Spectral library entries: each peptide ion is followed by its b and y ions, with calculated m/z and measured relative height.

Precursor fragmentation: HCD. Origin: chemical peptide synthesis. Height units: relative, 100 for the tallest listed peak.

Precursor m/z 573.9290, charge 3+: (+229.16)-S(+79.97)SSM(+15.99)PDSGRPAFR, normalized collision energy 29
1. 175.119=12% y1
2. 245.642=1% y4++
3. 352.204=2% y6++
4. 395.720=100% y7++
5. 397.169=6% b1
6. 490.277=12% y4
7. 501.759=11% y9++
8. 571.233=3% b3
9. 575.277=3% y10++
10. 615.755=4% b9++
11. 618.793=2% y11++
12. 662.309=6% y12++
13. 718.268=4% b4
14. 930.348=7% b6

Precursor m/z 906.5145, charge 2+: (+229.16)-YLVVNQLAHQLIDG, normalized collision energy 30
1. 304.150=1% y3
2. 393.234=6% b1
3. 506.318=7% b2
4. 545.293=3% y5
5. 605.386=9% b3
6. 634.372=30% b9++
7. 682.352=11% y6
8. 698.401=100% b10++
9. 704.454=10% b4
10. 753.389=3% y7
11. 754.943=73% b11++
12. 811.485=30% b12++
13. 818.497=4% b5
14. 868.998=24% b13++
15. 946.556=9% b6
16. 1059.640=11% b7
17. 1108.575=1% y10
18. 1130.677=21% b8
19. 1267.736=3% b9

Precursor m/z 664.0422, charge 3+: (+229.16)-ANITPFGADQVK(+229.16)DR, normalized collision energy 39
1. 175.119=100% y1
2. 290.146=6% y2
3. 301.207=36% b1
4. 324.206=3% y3++
5. 373.740=3% y4++
6. 415.250=78% b2
7. 437.769=96% y5++
8. 495.283=6% y6++
9. 528.334=58% b3
10. 530.801=3% y7++
11. 559.312=7% y8++
12. 629.382=77% b4
13. 632.846=4% y9++
14. 647.404=5% y3
15. 681.372=39% y10++
16. 731.896=12% y11++
17. 746.472=3% y4
18. 788.438=2% y12++
19. 845.460=9% y13++
20. 850.990=3% b12++
21. 873.503=5% b6
22. 874.531=12% y5
23. 908.504=21% b13++
24. 930.525=5% b7
25. 989.558=5% y6
26. 1001.562=3% b8
27. 1060.595=2% y7
28. 1116.589=13% b9
29. 1117.616=15% y8
30. 1244.647=2% b10
31. 1264.685=4% y9
32. 1343.716=2% b11
33. 1361.737=20% y10
34. 1462.785=4% y11

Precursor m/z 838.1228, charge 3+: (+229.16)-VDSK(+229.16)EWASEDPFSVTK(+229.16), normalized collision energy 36
1. 329.239=7% b1
2. 376.276=20% y1
3. 444.266=15% b2
4. 444.781=3% b4++
5. 454.276=2% y6++
6. 477.323=22% y2
7. 509.303=15% b5++
8. 531.298=2% b3
9. 576.392=10% y3
10. 602.342=15% b6++
11. 637.861=16% b7++
12. 663.424=19% y4
13. 681.377=9% b8++
14. 745.898=11% b9++
15. 803.412=100% b10++
16. 810.492=9% y5
17. 851.938=4% b11++
18. 888.555=2% b4
19. 907.545=64% y6
20. 925.472=5% b12++
21. 968.988=4% b13++
22. 991.535=1% y13++
23. 1017.598=3% b5
24. 1022.572=8% y7
25. 1035.051=7% y14++
26. 1092.565=3% y15++
27. 1151.615=3% y8
28. 1203.677=4% b6
29. 1238.647=7% y9
30. 1274.714=2% b7
31. 1309.684=4% y10
32. 1361.747=2% b8
33. 1490.789=2% b9
34. 1495.763=3% y11
35. 1605.816=8% b10
36. 1624.806=1% y12

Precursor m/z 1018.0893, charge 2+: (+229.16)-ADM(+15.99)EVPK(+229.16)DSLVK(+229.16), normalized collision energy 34
1. 301.207=20% b1
2. 376.276=84% y1
3. 416.234=87% b2
4. 475.344=25% y2
5. 563.270=5% b3
6. 588.428=7% y3
7. 622.903=74% y7++
8. 672.437=29% y8++
9. 675.460=100% y4
10. 680.863=19% b8++
11. 692.312=31% b4
12. 724.379=5% b9++
13. 736.958=5% y9++
14. 780.921=10% b10++
15. 790.487=8% y5
16. 791.381=39% b5
17. 810.476=25% y10++
18. 830.455=13% b11++
19. 867.989=10% y11++
20. 1244.798=74% y7
21. 1343.866=13% y8
22. 1360.718=7% b8

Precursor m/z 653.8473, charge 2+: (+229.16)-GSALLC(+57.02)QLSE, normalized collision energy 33
1. 148.060=11% y1
2. 235.092=31% y2
3. 348.177=4% y3
4. 374.224=2% b2
5. 445.261=14% b3
6. 476.235=1% y4
7. 558.345=83% b4
8. 671.429=100% b5
9. 831.460=27% b6
10. 959.518=36% b7
11. 1072.602=7% b8

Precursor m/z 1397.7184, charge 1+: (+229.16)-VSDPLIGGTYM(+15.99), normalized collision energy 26
1. 329.117=1% y2
2. 329.239=6% b1
3. 416.271=5% b2
4. 531.298=100% b3
5. 544.207=4% y5
6. 628.350=3% b4
7. 657.291=3% y6
8. 741.434=30% b5
9. 854.518=77% b6
10. 867.428=26% y8
11. 911.540=19% b7
12. 968.561=13% b8
13. 982.455=3% y9
14. 1069.609=20% b9
15. 1232.672=24% b10

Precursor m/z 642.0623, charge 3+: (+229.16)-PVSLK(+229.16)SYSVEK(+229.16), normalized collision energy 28
1. 376.276=64% y1
2. 426.291=28% b2
3. 492.336=63% b5++
4. 505.318=29% y2
5. 513.323=12% b3
6. 535.852=48% b6++
7. 604.387=21% y3
8. 617.384=100% b7++
9. 626.407=14% b4
10. 649.890=19% y7++
11. 660.900=50% b8++
12. 691.419=39% y4
13. 706.432=11% y8++
14. 710.434=18% b9++
15. 749.948=38% y9++
16. 774.956=29% b10++
17. 799.482=9% y10++
18. 854.482=9% y5
19. 941.514=12% y6